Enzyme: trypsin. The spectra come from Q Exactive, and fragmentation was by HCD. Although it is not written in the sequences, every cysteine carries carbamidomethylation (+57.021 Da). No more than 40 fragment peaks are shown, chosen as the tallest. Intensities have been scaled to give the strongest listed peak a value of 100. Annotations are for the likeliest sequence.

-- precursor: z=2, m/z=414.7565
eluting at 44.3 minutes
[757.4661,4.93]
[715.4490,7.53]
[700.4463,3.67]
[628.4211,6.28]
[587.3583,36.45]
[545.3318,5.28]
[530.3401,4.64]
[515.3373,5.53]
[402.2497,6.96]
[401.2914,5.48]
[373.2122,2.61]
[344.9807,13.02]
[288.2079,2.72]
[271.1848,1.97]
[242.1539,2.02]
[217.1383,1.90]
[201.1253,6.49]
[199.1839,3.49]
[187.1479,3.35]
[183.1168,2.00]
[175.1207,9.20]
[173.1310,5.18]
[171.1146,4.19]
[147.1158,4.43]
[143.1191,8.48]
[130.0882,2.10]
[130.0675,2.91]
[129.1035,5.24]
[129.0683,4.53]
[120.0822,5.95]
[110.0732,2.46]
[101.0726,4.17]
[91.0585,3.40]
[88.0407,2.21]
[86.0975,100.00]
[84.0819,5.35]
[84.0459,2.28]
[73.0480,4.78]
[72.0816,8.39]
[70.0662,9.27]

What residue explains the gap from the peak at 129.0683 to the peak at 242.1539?
The step is 113.0856; leucine or isoleucine (L/I) has residue mass 113.0841 and matches it.

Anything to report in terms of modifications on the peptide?
Nope.

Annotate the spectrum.
- 84.0459: imm E-H2O
- 86.0975: imm L/I
- 101.0726: a2
- 129.0683: b2
- 143.1191: int(GL-CO)
- 171.1146: int(GL)
- 175.1207: y1
- 242.1539: b3
- 271.1848: y2-NH3
- 288.2079: y2
- 401.2914: y3
- 530.3401: y4
- 587.3583: y5
- 700.4463: y6
- 757.4661: y7

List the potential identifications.
AGLGELLR, 99%

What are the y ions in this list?
y1, y2, y3, y4, y5, y6 and y7.

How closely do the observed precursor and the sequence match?
The mass error is +14.4 ppm, as the calculated m/z is 414.7505.

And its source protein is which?
Serpin H1 (SERPINH1, P50454), residues 109 to 116.

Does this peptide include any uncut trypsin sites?
There are none.